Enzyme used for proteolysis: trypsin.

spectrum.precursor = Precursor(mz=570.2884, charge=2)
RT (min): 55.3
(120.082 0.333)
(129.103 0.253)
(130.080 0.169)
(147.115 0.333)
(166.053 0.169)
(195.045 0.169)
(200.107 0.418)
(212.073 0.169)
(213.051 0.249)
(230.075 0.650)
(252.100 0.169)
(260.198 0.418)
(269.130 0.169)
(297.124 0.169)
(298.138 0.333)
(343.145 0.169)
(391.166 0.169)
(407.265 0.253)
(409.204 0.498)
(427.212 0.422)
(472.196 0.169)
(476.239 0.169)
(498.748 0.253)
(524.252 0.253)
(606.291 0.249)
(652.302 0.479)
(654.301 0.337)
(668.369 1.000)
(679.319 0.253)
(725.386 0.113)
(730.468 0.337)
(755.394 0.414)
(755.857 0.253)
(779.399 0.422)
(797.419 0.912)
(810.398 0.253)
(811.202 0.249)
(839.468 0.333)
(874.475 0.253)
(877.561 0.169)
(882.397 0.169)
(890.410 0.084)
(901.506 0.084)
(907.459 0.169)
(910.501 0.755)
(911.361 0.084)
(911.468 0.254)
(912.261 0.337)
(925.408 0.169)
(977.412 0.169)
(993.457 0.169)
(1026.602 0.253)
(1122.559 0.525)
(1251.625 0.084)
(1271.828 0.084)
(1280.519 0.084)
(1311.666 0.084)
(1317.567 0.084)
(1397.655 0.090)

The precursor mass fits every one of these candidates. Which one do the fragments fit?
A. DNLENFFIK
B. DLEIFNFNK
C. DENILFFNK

Pick A, DNLENFFIK.

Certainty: 99%
Peaks accounted for:
147.115: y1
260.198: y2
407.265: y3
668.369: y5
797.419: y6
910.501: y7
230.075: b2
472.196: b4
993.457: b8
129.103: y1-18
779.399: y6-18
212.073: b2-18
213.051: b2-17
391.166: ENF internal
120.082: Imm-F